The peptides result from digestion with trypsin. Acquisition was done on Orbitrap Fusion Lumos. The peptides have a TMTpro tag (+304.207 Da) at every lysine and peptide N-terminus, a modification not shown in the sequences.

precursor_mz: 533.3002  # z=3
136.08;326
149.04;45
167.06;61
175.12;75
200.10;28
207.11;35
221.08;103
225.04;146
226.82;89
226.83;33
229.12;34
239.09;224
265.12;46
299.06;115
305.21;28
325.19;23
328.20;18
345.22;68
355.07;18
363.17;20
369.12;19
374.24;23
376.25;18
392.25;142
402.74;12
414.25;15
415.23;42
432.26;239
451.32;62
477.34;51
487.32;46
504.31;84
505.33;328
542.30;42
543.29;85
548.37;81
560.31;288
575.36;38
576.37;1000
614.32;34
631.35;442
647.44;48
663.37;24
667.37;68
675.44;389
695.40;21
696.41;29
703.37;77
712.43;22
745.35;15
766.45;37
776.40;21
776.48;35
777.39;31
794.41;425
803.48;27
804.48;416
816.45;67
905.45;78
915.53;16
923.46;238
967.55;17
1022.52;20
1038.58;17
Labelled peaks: 136.08 immonium Y | 175.12 y1 | 200.10 internal AQ | 229.12 internal VE | 305.21 whole tag | 328.20 y3-NH3 | 345.22 y3 | 363.17 internal YAQ | 392.25 b1 | 414.25 y4-H2O | 415.23 y4-NH3 | 432.26 y4 | 477.34 a2 | 487.32 b2-H2O | 505.33 b2 | 542.30 y5-H2O | 543.29 y5-NH3 | 548.37 a3 | 560.31 y5 | 576.37 b3 | 614.32 y6-NH3 | 631.35 y6 | 647.44 a4 | 675.44 b4 | 776.40 y7-H2O | 776.48 a5 | 777.39 y7-NH3 | 794.41 y7 | 804.48 b5 | 905.45 y8-H2O | 923.46 y8 | 967.55 b6 | 1022.52 y9 | 1038.58 b7
Rank 1: SLAVEYAQSGIR [0.99]
Elemental formula: C64[13C]7H117N17[15N]2O22
Monoisotopic mass: 1596.8796 Da
Precursor error: -0.5 ppm
Bond coverage: 10 of 11
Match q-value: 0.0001
Precursor neutral mass: 1596.879 Da
Residues whose order the peaks leave open: G10-I11